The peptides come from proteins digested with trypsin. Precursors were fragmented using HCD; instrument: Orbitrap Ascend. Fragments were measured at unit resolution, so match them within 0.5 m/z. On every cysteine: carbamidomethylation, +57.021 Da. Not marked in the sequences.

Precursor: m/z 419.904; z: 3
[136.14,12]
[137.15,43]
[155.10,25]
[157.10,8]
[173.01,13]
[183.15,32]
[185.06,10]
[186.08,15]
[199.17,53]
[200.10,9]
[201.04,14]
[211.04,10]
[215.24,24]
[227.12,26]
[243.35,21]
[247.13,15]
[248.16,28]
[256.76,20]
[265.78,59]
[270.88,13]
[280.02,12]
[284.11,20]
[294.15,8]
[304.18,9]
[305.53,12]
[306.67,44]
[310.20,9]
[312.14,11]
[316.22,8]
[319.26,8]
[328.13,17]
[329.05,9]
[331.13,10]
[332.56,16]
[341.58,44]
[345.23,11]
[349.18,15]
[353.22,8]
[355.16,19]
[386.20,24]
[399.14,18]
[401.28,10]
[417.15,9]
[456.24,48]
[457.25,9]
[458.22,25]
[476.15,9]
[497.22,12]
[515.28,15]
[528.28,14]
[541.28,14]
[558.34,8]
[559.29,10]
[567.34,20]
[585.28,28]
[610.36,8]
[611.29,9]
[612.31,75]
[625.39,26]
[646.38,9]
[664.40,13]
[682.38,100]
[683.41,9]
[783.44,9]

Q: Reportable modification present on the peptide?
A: Yes, this peptide carries a heavy SILAC label on K2 and a heavy SILAC label on K11.

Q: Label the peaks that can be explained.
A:
- y(1) +K[Label:13C(6)15N(2)], 155.10
- y(2) +E, 284.11
- y(3) +A, 355.16
- y(4) +T, 456.24
- y(5) +E, 585.28
- y(6) +P, 682.38
- y(6)++, 341.58
- y(7) +T, 783.44
- y(9)++ +PI, 497.22
- y(1)-H2O, 137.15
- b(2)-H2O, 247.13
- b(2)-NH3, 248.16
- b(3)-NH3, 345.23
- b(4)-NH3, 458.22
- b(5)-H2O, 558.34
- y(6) M+1, 683.41

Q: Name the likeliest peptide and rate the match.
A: QK[Label:13C(6)15N(2)]PITPETAEK[Label:13C(6)15N(2)] 99%